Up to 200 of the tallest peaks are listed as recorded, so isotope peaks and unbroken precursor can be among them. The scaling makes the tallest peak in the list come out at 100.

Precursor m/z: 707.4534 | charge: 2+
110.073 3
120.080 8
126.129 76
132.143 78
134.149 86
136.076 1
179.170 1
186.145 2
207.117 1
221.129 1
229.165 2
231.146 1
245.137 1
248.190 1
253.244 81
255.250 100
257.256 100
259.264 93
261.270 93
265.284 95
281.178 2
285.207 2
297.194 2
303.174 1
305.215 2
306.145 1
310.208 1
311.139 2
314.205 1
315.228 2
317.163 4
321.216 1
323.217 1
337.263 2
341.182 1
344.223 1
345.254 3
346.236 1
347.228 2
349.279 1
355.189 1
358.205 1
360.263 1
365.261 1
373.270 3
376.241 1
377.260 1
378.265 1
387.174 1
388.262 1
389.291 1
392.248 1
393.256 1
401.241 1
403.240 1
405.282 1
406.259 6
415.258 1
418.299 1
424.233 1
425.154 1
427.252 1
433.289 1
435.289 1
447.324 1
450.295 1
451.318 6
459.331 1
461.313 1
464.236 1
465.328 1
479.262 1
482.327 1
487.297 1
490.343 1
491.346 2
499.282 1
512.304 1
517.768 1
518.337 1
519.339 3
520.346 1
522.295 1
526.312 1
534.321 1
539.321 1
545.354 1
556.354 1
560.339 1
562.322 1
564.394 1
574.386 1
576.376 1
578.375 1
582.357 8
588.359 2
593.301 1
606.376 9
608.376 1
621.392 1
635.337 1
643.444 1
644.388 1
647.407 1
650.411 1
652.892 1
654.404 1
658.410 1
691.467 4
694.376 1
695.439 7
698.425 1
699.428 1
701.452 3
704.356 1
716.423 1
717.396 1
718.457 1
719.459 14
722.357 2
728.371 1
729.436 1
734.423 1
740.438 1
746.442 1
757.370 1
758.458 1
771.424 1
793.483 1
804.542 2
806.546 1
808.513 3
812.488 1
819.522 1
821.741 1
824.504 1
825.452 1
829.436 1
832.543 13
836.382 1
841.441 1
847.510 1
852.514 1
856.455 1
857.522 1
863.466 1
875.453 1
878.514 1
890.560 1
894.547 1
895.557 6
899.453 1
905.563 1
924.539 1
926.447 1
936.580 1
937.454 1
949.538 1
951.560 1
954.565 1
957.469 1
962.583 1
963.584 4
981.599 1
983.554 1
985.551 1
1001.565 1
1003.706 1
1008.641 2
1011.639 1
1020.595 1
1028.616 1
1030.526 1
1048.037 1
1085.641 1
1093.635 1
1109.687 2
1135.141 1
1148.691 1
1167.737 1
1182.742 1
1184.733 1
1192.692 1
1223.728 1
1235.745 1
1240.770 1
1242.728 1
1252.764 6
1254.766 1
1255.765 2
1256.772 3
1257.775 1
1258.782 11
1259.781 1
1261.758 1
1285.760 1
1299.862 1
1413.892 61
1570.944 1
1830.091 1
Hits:
  [+304.2071]-TISLIMK[+304.2071]: 90%
Calculated mass: 1412.8922 Da; Precursor mass error: +0.0 ppm; Intensity explained: 36%; Observed mass: 1412.892 Da; Residues whose order the peaks leave open: none
Fragment assignments:
- reporter, 126.129
- reporter, 132.143
- reporter, 134.149
- cleaved tag, 305.215
- a1, 378.265
- b1, 406.259
- y1, 451.318
- a2, 491.346
- b2, 519.339
- b2 13C, 520.346
- a3, 578.375
- y2, 582.357
- b3-H2O, 588.359
- b3, 606.376
- a4, 691.467
- y3, 695.439
- b4-H2O, 701.452
- b4, 719.459
- b5, 832.543
- y5, 895.557
- b6, 963.584
- y6, 1008.641
- p, 1413.892

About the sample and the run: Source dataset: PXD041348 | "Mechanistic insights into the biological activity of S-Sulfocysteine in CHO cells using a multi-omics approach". The sample was obtained from Cricetulus griseus. The sample was digested using trypsin. The instrument used was timsTOF Pro.